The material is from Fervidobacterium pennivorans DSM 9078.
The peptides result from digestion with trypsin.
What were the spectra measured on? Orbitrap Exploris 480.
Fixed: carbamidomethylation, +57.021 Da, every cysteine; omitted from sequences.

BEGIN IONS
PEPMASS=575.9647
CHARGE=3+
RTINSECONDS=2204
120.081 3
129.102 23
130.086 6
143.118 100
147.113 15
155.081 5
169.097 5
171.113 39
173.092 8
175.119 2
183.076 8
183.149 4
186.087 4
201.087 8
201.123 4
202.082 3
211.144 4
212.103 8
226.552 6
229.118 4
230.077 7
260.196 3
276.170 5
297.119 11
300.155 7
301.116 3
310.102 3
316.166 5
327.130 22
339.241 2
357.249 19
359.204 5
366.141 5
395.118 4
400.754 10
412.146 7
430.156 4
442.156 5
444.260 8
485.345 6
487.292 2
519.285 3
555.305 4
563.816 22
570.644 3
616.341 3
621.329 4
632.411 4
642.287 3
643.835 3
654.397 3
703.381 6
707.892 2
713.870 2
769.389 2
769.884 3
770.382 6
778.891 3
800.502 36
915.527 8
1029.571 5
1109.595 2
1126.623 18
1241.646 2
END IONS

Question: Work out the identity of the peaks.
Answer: 147.113 y1; 260.196 y2; 357.249 y3; 485.345 y4; 632.411 y5; 800.502 y7; 400.754 y7++; 915.527 y8; 1029.571 y9; 1126.623 y10; 563.816 y10++; 1241.646 y11; 621.329 y11++; 713.870 y13++; 171.113 b2; 300.155 b3; 129.102 y1-H2O; 130.086 y1-NH3; 339.241 y3-H2O; 1109.595 y10-NH3; 555.305 y10-NH3++; 769.389 y14-H2O++; 769.884 y14-NH3++; 143.118 a2; 169.097 int. PA; 173.092 int. EA-CO; 183.076 int. EA-H2O; 183.149 int. PI-CO; 186.087 int. AN; 201.087 int. EA; 201.123 int. VE-CO; 202.082 int. ND-CO; 211.144 int. PI; 212.103 int. PN; 229.118 int. VE; 230.077 int. ND; 276.170 int. FK; 301.116 int. AND; 316.166 int. PAF; 327.130 int. NDP; 430.156 int. EAND; 442.156 int. DPND; 444.260 int. PAFK; 642.287 int. PNDPAF; 654.397 int. PAFKPI; 120.081 F immonium

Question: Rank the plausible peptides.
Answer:
1. AVEANDPNDPAFKPIK (confidence 99%)